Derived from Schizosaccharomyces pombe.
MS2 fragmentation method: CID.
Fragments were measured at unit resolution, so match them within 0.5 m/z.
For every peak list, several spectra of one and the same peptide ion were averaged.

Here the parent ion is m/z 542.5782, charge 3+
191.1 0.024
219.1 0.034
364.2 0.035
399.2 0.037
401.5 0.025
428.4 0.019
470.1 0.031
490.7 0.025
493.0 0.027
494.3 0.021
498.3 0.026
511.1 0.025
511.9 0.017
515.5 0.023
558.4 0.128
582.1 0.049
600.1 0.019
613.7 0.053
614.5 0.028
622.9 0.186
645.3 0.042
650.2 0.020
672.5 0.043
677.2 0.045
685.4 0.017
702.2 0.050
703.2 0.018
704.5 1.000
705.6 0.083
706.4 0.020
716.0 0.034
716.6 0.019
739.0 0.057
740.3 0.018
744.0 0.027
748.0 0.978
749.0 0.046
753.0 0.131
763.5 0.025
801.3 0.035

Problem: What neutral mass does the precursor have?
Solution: Taking the proton mass 1.00728 off the m/z and then multiplying by 3 gives 1624.713 Da.

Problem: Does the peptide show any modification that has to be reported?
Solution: Yes. Reportable: oxidation on M10.

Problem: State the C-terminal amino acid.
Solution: It is arginine (R).

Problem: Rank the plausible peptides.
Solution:
  MSYEAGWGVM[+15.9949]VSHR 0.99

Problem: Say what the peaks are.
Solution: [(191.1, "a2"), (219.1, "b2"), (399.2, "y3"), (494.3, "y8^2+"), (498.3, "y4"), (511.1, "b4"), (558.4, "y10^2+"), (622.9, "y11^2+"), (645.3, "y5"), (704.5, "y12^2+"), (748.0, "y13^2+"), (801.3, "y7")]

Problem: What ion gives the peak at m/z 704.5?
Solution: The ion y12^2+ accounts for m/z 704.5: the last 12 residues (YEAGWGVMVSHR), charge 2+.